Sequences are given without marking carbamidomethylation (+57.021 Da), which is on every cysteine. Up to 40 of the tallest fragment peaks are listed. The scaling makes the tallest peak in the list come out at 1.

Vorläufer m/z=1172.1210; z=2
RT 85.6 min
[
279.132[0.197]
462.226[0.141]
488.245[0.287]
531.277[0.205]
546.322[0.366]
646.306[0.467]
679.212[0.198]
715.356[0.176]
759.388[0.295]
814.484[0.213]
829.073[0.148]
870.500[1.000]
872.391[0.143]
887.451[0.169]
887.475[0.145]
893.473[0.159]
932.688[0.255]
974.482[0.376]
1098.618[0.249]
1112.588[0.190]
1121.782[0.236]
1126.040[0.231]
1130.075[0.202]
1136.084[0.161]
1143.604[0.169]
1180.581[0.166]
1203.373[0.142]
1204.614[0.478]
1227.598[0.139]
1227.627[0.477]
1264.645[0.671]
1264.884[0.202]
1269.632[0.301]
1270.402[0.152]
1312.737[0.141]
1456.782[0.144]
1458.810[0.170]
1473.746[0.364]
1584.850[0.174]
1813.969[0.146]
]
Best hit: (ac)-DFLLDLQSGTLDLGPAVTALNK
P(correct): 0.35
Other candidates: none
Peak assignments:
y9: 870.500
b11-H2O: 1227.627
b5: 646.306
b8: 974.482
y5: 546.322
b13: 1473.746
b6: 759.388
y11: 1098.618
b4: 531.277
y16: 1584.850
b7: 887.451
y15: 1456.782
y13: 1312.737

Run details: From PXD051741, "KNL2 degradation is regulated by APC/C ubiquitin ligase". Sample origin: Arabidopsis thaliana. Sample conditions: extract: IgG bead affinity purification, in-gel tryptic digest. The digestion used trypsin. The mass spectrometer used for acquisition was maXis.